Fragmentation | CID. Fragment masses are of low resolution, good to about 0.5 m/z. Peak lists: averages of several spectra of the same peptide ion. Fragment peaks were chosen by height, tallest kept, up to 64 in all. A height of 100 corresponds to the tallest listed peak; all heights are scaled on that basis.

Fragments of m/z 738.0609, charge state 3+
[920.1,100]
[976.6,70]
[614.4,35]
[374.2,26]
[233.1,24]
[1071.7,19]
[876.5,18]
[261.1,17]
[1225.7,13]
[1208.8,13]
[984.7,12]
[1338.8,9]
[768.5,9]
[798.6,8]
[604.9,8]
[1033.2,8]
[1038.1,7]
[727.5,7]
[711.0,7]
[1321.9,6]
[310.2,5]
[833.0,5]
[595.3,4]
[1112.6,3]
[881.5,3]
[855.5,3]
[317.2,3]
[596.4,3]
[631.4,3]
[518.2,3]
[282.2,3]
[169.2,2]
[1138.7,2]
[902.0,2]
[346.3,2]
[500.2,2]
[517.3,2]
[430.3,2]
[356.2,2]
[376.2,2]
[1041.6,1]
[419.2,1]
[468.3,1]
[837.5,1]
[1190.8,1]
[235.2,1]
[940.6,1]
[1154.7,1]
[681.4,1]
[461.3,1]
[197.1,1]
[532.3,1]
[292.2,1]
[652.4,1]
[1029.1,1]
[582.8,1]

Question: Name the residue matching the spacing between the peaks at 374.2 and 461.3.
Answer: They sit 87.1 apart, and that matches serine (S) (residue mass 87.0).

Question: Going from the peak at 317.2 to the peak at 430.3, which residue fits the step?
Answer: The spacing of 113.1 matches leucine or isoleucine (L/I), whose residue mass is 113.1.

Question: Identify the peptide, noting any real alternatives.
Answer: M[Oxidation]LISSEDVLHSWAIPSLGLK (99%)

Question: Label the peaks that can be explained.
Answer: 233.1 (a2), 261.1 (b2), 317.2 (y3), 374.2 (b3), 430.3 (y4), 461.3 (b4), 604.9 (y11^2+), 614.4 (y6), 711.0 (y13^2+), 727.5 (y7), 768.5 (y14^2+), 798.6 (y8), 833.0 (y15^2+), 876.5 (y16^2+), 920.1 (y17^2+), 976.6 (y18^2+), 984.7 (y9), 1033.2 (y19^2+), 1071.7 (y10), 1208.8 (y11), 1321.9 (y12)

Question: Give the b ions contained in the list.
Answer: b2, b3 and b4.

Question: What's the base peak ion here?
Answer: m/z 920.1 is identified as y17^2+, representing the last 17 residues (SSEDVLHSWAIPSLGLK), charge 2+.